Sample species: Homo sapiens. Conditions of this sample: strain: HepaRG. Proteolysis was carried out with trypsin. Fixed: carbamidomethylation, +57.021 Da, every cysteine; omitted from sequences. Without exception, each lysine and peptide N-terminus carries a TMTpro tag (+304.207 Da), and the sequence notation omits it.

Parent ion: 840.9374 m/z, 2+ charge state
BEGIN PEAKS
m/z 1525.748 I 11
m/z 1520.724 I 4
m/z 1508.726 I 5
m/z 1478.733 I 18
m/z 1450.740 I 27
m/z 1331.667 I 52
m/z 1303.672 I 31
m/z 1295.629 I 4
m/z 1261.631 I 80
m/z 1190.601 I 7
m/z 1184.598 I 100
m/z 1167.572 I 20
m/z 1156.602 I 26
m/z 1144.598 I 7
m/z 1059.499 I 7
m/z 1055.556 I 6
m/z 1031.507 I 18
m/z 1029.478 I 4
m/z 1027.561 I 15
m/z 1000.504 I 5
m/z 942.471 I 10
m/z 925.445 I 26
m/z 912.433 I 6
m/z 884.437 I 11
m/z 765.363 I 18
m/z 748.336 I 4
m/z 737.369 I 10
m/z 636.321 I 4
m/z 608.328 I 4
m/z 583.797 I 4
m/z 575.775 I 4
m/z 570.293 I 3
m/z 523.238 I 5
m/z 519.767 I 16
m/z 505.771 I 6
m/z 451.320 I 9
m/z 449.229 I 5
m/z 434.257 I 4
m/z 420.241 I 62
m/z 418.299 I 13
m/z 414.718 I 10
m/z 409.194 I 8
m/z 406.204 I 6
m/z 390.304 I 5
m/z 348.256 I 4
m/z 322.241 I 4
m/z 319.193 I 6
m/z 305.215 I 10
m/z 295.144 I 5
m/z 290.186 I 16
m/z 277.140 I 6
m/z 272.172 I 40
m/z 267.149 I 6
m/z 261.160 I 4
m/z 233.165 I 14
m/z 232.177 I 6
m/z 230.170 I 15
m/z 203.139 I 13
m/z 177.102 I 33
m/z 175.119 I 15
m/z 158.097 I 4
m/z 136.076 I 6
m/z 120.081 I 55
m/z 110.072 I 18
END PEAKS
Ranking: {"DHRDNLEFFLA": "99%"}
Modified residues: only the fixed ones | Theoretical neutral mass: 1679.8592 Da | Share of listed intensity explained: 65% | Cleavages seen: 6 of 10 | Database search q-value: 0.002 | Protein match: Fatty acid synthase (FASN, P49327) | Residues: 788-798 | Organism: Homo sapiens | Measured neutral mass: 1679.860 Da | Peptide ends: one end was not made by the enzyme | Order taken from the database: H2-N5, L10-A11
Interpreted peaks: b7 1184.598, y10 1261.631, b1 420.241, immonium F 120.081, b8 1331.667, a8 1303.672, a9 1450.740, a7 1156.602, b5-NH3 925.445, b7-NH3 1167.572, b9 1478.733, immonium H 110.072, b6-NH3++ 519.767, a6 1027.561, FL-CO internal 233.165, y2 203.139, b5 942.471, cleaved tag 305.215, HRD internal 409.194, b6 1055.556, FF-CO internal 267.149, FF internal 295.144, HRDN internal 523.238, FL internal 261.160, b7-H2O++ 583.797